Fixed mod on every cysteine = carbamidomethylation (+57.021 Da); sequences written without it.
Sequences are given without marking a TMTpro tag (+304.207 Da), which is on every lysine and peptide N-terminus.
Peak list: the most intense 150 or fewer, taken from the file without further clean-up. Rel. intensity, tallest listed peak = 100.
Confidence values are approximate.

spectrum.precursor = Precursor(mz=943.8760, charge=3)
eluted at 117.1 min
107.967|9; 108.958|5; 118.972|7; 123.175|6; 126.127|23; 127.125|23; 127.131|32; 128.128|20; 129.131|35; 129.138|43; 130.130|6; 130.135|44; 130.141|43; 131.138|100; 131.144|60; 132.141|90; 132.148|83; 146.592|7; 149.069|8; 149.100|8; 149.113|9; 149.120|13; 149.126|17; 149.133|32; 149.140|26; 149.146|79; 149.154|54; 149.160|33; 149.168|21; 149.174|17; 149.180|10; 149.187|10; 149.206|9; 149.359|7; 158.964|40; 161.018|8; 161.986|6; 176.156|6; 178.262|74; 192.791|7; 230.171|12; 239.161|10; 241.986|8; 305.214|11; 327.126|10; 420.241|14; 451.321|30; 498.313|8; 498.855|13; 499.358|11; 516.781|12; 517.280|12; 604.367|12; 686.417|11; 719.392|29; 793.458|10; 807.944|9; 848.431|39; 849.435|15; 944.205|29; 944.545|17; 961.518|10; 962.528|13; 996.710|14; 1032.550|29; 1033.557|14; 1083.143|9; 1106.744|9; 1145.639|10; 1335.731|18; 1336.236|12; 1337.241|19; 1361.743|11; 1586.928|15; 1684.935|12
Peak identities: [(131.138, "tag reporter"), (132.141, "tag reporter"), (132.148, "tag reporter"), (131.144, "tag reporter"), (130.135, "tag reporter"), (129.138, "tag reporter"), (130.141, "tag reporter"), (848.431, "b5"), (129.131, "tag reporter"), (127.131, "tag reporter"), (451.321, "y1"), (719.392, "b4"), (1032.550, "b7"), (126.127, "tag reporter"), (127.125, "tag reporter"), (128.128, "tag reporter"), (849.435, "b5 M+1"), (996.710, "y3"), (420.241, "b1"), (1033.557, "b7 M+1"), (498.855, "y3²⁺"), (604.367, "b3"), (499.358, "y3²⁺ M+1"), (305.214, "cleaved tag"), (686.417, "y6²⁺"), (793.458, "y8²⁺"), (961.518, "b6"), (1145.639, "b8"), (130.130, "tag reporter")]
Possible sequences:
* DLADELALVDVMEDKLK (99%)
Chemical formula: C107[13C]21H216N22[15N]6O39S; Mass error: +1.2 ppm; Explained intensity: 53%; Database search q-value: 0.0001; Species: Mus musculus

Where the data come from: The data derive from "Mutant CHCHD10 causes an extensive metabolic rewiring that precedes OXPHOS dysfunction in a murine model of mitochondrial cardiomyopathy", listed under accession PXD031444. Species of origin: Mus musculus. Sample conditions: material: heart. Digestion protease: trypsin. The mass spectrometer used was Orbitrap Fusion Lumos, with HCD as the fragmentation method.